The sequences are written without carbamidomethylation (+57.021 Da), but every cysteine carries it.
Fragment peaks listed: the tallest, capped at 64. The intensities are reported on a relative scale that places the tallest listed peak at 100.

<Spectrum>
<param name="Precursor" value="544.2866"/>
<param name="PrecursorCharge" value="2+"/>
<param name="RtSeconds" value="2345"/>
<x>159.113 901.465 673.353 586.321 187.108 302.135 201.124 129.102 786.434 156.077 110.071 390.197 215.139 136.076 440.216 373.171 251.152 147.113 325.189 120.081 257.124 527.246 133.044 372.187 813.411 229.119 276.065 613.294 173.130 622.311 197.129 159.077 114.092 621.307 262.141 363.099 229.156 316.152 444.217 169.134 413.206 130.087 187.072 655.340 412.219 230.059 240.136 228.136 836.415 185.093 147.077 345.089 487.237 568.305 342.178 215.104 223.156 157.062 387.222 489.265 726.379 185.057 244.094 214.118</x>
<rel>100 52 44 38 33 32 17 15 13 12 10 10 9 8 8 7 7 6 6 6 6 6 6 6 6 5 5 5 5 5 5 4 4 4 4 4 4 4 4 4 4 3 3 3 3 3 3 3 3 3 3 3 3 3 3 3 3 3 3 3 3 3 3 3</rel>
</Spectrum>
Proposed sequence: SVDISPVQDK (high)
Elemental formula: C46H78N12O18 | Backbone bonds with an ion: 8 of 9
Peak identities: 129.102 y1-18, 130.087 y1-17, 147.113 y1, 159.113 a2, 169.134 int. PV-28, 173.130 int. IS-28, 185.093 int. SP, 187.108 b2, 197.129 int. PV, 201.124 int. IS, 215.104 int. VD, 228.136 int. VQ, 229.119 int. DI, 244.094 int. QD, 262.141 y2, 302.135 b3, 316.152 int. DIS, 325.189 int. PVQ, 372.187 y3-18, 373.171 y3-17, 390.197 y3, 412.219 int. SPVQ, 413.206 int. DISP, 440.216 int. PVQD, 489.265 y4, 568.305 y5-18, 586.321 y5, 655.340 y6-18, 673.353 y6, 786.434 y7, 901.465 y8

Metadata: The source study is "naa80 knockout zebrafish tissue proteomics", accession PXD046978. Sample source (organism): Danio rerio. Sample conditions: material: gut; genotype: wild type. The sample was digested using trypsin. The fragmentation method was HCD, and the measurements were made on Orbitrap Exploris 480.